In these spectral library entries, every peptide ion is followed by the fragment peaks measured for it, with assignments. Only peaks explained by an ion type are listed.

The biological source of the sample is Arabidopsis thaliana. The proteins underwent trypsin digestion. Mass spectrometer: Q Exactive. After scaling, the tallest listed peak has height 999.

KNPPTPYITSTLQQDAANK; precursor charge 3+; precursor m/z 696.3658
798.418: 999 [b7]
1075.542: 617 [y10]
1176.594: 539 [y11]
774.378: 534 [y7]
911.504: 472 [b8]
757.353: 430 [y7-NH3]
887.461: 424 [y8]
874.453: 416 [y16^2]
646.319: 375 [y6]
988.512: 369 [y9]
538.296: 365 [b5]
518.262: 250 [y5]
1012.543: 208 [b9]
1182.621: 203 [b11-H2O]
520.296: 201 [b5-H2O]
403.229: 190 [y4]
770.419: 158 [a7]
1200.633: 157 [b11]
629.300: 154 [y6-NH3]
506.775: 148 [b9^2]
1313.711: 124 [b12]
1058.509: 119 [y10-NH3]
591.807: 111 [b11-H2O^2]
904.969: 111 [b17-H2O^2]
261.141: 109 [b5-NH3^2]
378.686: 94 [y7-H2O^2]
1081.567: 68 [b10-H2O]
894.478: 66 [b8-NH3]
669.365: 63 [internal PPTPYI]
How sure: 0.99

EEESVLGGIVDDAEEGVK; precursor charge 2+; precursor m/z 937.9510
1188.579: 999 [y12]
1301.663: 878 [y13]
1131.558: 281 [y11]
961.451: 234 [y9]
862.377: 98 [y8]
1400.738: 93 [y14]
632.322: 92 [y6]
457.165: 92 [b4-H2O]
1487.767: 89 [y15]
1074.540: 79 [y10]
747.361: 74 [y7]
556.232: 73 [b5-H2O]
561.291: 34 [y5]
574.239: 30 [b5]
783.354: 21 [b8-H2O]
How sure: 0.99

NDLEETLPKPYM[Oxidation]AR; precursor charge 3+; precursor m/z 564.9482
878.458: 999 [y7]
814.461: 706 [y7-CH4SO]
653.309: 623 [y5]
675.837: 495 [y11^2]
439.736: 308 [y7^2]
589.316: 300 [y5-CH4SO]
732.387: 270 [y12^2]
611.323: 264 [y10^2]
643.842: 175 [y11-CH4SO^2]
666.845: 160 [y11-H2O^2]
546.800: 156 [y9^2]
496.277: 120 [y8^2]
789.900: 117 [y13^2]
602.315: 108 [y10-H2O^2]
781.397: 99 [y6]
360.142: 97 [internal EET]
473.224: 61 [internal LEET]
How sure: 0.99